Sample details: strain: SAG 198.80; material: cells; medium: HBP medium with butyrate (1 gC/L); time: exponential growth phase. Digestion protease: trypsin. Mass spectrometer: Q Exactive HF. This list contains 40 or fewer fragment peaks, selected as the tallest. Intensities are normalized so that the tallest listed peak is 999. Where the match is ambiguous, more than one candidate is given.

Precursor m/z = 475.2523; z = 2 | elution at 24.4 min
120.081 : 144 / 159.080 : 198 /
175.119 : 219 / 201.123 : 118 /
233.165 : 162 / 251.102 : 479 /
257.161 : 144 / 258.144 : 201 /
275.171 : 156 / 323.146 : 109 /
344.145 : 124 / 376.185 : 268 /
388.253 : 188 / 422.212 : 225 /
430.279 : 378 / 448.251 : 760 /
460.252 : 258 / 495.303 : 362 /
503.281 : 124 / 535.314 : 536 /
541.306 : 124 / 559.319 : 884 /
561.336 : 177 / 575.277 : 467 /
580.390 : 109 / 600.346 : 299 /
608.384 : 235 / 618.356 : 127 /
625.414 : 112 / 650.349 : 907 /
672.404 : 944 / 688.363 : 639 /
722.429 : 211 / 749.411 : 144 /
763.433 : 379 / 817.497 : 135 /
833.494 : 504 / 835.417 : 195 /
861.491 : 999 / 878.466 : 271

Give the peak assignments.
275.171: y2 +QK | 388.253: y3 +I | 535.314: y4 +F | 650.349: y5 +D | 763.433: y6 +L | 878.466: y7 +D | 257.161: y2-H2O | 258.144: y2-NH3 | 344.145: int(DLD) | 376.185: int(LDF) | 120.081: Imm-F

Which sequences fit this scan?
- ADLDFIQK [99%]